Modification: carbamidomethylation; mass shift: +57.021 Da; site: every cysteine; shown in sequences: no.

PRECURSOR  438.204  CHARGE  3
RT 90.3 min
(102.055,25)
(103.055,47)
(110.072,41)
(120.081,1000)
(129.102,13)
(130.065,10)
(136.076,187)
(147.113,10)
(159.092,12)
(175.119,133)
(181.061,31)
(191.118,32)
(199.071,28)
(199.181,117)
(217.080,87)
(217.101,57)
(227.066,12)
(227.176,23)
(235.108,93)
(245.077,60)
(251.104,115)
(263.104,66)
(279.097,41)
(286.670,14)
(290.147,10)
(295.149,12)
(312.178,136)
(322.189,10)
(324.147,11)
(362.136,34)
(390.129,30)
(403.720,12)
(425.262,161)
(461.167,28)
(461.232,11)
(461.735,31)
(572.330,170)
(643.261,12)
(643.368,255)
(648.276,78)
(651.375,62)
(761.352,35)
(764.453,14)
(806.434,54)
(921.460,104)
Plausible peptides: {"FDEN[Deamidated]YAFLHR": 0.99}
Theoretical neutral mass: 1311.5884 Da; Matched intensity: 77%; Protein: DNA dC->dU-editing enzyme APOBEC-3B (APOBEC3B, Q9UH17); Species: Homo sapiens; Neutral mass: 1311.590 Da
Peaks accounted for: y1 175.12, y2 312.18, y3 425.26, y4 572.33, y4^2+ 286.67, y5 643.37, y5^2+ 322.19, y6 806.43, y6^2+ 403.72, y7 921.46, y7^2+ 461.23, b2 263.10, y2-NH3 295.15, a2 235.11, int. DE-H2O 227.07, int. DE 245.08, int. N[Deamidated]Y-CO 251.10, int. N[Deamidated]Y 279.10, immonium E 102.06, immonium H 110.07, immonium F 120.08, immonium Y 136.08

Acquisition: The origin of the sample is Homo sapiens. Experimental condition: material: cell line. Digestion of the proteins employed trypsin. The spectra were recorded with HCD fragmentation.